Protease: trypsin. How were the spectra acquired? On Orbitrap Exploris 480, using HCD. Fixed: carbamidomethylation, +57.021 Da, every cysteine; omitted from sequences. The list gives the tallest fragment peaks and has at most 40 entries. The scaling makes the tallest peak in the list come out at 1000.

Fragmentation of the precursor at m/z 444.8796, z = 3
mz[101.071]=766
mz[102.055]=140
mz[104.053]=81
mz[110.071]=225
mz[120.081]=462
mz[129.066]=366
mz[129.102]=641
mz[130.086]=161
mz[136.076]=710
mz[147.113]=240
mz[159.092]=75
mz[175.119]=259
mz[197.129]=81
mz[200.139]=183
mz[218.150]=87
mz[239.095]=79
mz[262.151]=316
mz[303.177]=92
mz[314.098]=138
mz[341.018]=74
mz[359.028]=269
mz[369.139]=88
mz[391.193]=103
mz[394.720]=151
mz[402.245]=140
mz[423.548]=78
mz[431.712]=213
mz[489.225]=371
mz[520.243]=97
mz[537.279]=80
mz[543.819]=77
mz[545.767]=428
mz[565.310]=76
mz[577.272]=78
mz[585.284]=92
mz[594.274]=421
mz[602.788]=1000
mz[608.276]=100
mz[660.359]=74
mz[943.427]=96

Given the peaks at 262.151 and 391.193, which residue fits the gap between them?
The interval measures 129.042 and matches glutamate (E), residue mass 129.043.

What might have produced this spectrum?
1. GANLDREWESR, 99%

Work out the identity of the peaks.
175.119,y1+
262.151,y2+
391.193,y3+
577.272,y4+
431.712,y6++
489.225,y7++
545.767,y8++
602.788,y9++
129.066,b2+
594.274,y9-NH3++
101.071,a2+
102.055,Imm-E
159.092,Imm-W